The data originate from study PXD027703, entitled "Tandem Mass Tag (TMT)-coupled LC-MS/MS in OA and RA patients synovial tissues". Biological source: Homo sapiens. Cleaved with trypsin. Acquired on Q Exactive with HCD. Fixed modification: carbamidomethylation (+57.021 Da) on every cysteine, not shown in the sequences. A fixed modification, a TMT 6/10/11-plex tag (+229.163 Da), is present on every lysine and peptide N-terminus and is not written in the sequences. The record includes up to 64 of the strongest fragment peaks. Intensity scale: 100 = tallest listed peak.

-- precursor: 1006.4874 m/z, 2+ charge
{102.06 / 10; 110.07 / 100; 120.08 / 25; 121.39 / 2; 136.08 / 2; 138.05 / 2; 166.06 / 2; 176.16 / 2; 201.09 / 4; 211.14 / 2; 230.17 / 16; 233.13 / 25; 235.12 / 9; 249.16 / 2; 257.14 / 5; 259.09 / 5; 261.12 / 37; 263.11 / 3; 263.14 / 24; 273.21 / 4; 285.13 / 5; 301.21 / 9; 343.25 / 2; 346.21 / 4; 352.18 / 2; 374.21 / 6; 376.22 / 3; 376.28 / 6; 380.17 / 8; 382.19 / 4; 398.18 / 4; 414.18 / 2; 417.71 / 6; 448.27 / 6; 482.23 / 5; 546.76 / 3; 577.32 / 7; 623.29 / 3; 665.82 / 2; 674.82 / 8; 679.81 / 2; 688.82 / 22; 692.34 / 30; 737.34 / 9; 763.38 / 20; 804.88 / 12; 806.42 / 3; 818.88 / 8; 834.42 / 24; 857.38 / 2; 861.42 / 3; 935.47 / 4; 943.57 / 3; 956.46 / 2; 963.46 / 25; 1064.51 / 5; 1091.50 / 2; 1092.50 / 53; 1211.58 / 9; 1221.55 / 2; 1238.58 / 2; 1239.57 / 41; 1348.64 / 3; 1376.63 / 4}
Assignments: {"102.06": "Imm-E", "110.07": "Imm-H", "120.08": "Imm-F", "136.08": "Imm-Y", "201.09": "AE internal", "211.14": "IP internal", "230.17": "tag ion", "233.13": "PY-CO internal", "235.12": "HP internal", "257.14": "FH-CO internal", "259.09": "EE internal", "261.12": "PY internal", "263.14": "y2", "273.21": "a1", "285.13": "FH internal", "301.21": "b1", "374.21": "PYI internal", "376.22": "y3", "398.18": "HPY internal", "414.18": "EFH internal", "448.27": "b2", "577.32": "b3", "679.81": "b10-H2O^2", "688.82": "b10^2", "692.34": "b4", "737.34": "b11^2", "763.38": "b5", "818.88": "b12^2", "834.42": "b6", "963.46": "b7", "1064.51": "a8", "1092.50": "b8", "1211.58": "a9", "1221.55": "b9-H2O", "1239.57": "b9", "1348.64": "a10", "1376.63": "b10"}
Best match: AFEDAAEEFHPYIPF (confidence 0.99)
Mods: only the fixed ones
Precursor error: +1.8 ppm
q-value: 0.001
Protein: Calsequestrin-1 (CASQ1, P31415)
Protein positions: 196-210
Neutral mass: 2010.960 Da